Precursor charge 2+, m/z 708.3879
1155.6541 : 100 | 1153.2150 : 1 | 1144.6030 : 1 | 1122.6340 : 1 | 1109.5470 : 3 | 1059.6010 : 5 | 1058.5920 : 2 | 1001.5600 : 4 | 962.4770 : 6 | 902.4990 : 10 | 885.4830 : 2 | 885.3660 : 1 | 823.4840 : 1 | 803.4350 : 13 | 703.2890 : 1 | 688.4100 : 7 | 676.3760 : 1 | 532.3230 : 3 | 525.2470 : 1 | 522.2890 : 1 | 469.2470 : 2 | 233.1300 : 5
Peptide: M[Oxidation]IPGVVDGVFLPR
Confidence: secure
Calculated mass: 1414.7643 Da
Explained intensity: 86%
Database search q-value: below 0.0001
Protein's organism: Homo sapiens
Stretches of unproven order: M1-I2, G8-V9, F10-L11, P12-R13
Assignments:
a2	233.1300
y4	532.3230
y6	688.4100
y7	803.4350
y8-NH3	885.4830
y8	902.4990
y9	1001.5600
y10	1058.5920
b11	1144.6030
y11	1155.6541

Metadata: This sample is of Homo sapiens origin. Recorded for this sample: material: esophageal biopsy. Protease for the digest: trypsin. MS/MS acquired on timsTOF Pro 2.